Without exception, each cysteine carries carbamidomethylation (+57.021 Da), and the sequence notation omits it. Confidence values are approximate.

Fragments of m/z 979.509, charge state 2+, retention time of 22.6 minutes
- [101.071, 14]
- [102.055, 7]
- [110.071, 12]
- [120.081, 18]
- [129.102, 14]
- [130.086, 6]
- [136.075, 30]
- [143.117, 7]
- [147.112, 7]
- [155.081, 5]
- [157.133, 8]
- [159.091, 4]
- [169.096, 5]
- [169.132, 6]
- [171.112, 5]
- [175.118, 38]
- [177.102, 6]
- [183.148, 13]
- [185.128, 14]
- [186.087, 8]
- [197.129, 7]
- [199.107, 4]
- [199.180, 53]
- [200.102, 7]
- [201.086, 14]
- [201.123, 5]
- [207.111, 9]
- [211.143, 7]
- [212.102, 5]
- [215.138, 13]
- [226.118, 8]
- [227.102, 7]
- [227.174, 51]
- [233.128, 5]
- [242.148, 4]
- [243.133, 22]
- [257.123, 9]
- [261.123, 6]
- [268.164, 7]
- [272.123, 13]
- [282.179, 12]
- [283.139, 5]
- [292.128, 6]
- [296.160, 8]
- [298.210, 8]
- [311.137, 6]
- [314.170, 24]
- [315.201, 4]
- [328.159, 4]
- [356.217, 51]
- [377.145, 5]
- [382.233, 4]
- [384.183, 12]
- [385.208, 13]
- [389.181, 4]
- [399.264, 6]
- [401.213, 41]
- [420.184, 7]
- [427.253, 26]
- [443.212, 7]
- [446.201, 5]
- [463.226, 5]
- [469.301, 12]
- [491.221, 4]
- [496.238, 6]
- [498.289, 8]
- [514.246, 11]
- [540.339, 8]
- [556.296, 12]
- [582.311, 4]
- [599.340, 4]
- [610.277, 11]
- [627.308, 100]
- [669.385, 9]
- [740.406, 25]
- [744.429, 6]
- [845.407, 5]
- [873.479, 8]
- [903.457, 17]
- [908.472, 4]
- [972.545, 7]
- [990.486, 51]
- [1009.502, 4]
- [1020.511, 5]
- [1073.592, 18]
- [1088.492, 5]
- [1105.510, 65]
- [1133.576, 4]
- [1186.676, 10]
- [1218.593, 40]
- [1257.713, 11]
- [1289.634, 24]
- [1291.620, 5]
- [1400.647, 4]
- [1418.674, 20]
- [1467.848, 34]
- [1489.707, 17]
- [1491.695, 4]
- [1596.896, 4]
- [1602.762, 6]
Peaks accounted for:
102.055 immonium E
136.075 immonium Y
157.133 internal-LA-CO
175.118 y1
183.148 internal-IP-CO
185.128 internal-LA
199.107 internal-PE-CO
199.180 a2
201.086 internal-AE
211.143 internal-IP
215.138 internal-IE-CO
227.102 internal-PE
227.174 b2
243.133 internal-IE
272.123 internal-AEA
296.160 internal-ELA-H2O
314.170 internal-ELA
356.217 b3
384.183 y3-NH3
385.208 internal-LAEA
401.213 y3
427.253 internal-IELA
443.212 internal-ELAE
469.301 b4
540.339 b5
610.277 y5-NH3
627.308 y5
669.385 b6
903.457 y7
990.486 y8
1088.492 y9-NH3
1105.510 y9
1218.593 y10
1289.634 y11
1418.674 y12
1489.707 y13
Peptide: IIELAEALDSYIPEPER, 99%
Backbone bonds with an ion: 12 of 16 | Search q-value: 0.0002 | Precursor neutral mass: 1957.003 Da | Residues whose order the peaks leave open: Y11-I12, P13-E14, P15-E16

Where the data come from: The peptides result from digestion with trypsin. Data were collected with HCD fragmentation on Q Exactive HF.